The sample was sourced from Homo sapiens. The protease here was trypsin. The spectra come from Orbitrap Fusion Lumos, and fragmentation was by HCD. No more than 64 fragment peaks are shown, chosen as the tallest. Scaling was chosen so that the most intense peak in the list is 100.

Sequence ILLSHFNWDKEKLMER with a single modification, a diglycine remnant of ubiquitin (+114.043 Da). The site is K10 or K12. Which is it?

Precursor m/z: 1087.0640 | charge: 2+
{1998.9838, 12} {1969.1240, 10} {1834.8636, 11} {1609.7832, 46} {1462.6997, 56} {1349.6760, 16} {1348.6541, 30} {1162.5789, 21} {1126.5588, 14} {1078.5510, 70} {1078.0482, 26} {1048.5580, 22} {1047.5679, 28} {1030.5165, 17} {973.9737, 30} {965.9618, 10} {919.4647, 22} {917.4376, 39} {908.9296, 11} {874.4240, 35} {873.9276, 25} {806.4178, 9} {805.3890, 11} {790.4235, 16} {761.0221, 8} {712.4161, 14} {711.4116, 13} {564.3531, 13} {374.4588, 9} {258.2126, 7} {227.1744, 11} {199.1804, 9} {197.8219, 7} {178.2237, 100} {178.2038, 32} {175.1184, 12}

The site turns out to be K12: ILLSHFNWDKEK[GG]LMER. The evidence from y5+ at 790.4235 and y6+ at 919.4647 fits K12 and not K10.

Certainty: confident, 99%
Peak assignments: 1078.55: parent-NH3++; 1462.70: y10+; 1609.78: y11+; 917.44: y13++; 874.42: y12++ M+1; 1348.65: y9+; 973.97: y14++; 1047.57: y7+; 1078.05: parent-H2O++; 873.93: y12++; 919.46: y6+; 1162.58: y8+; 1030.52: y15++; 790.42: y5+; 1126.56: b9+; 711.41: b6+; 564.35: b5+; 175.12: y1+; 1998.98: b15+; 805.39: y11++; 227.17: b2+; 908.93: y13-NH3++; 199.18: a2+